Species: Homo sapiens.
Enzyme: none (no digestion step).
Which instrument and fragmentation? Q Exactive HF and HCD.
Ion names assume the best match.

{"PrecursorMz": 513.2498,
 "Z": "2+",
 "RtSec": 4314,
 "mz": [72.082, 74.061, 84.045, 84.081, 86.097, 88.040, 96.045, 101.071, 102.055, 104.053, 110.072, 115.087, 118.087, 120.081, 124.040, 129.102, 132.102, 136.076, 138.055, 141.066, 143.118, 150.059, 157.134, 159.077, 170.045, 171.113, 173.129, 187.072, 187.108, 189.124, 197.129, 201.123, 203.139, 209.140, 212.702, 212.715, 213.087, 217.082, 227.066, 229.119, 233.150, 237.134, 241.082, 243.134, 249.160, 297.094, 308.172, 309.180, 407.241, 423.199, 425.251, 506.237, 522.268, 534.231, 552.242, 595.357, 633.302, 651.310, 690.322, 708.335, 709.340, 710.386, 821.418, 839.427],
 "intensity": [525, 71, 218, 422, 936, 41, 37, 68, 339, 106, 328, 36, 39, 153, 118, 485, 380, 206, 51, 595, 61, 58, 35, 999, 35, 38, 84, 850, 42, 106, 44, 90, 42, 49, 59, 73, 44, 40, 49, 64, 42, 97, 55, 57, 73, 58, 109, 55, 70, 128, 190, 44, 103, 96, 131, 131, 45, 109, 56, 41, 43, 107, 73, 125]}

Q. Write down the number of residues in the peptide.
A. 10 residues.

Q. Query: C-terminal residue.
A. That is leucine or isoleucine (L/I).

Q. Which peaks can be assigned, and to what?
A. 72.082 is immonium V, 84.045 is immonium E-H2O, 86.097 is immonium L/I, 88.040 is immonium D, 102.055 is immonium E, 110.072 is immonium H, 132.102 is y1, 159.077 is a2, 171.113 is y2-H2O, 187.072 is b2, 189.124 is y2, 209.140 is internal HV-CO, 237.134 is internal HV, 308.172 is internal GLH, 407.241 is y4-H2O, 423.199 is internal DGLH, 425.251 is y4, 595.357 is y6, 710.386 is y7, 821.418 is y8-H2O, 839.427 is y8

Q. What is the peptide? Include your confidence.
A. GEEDGLHVGL, 99%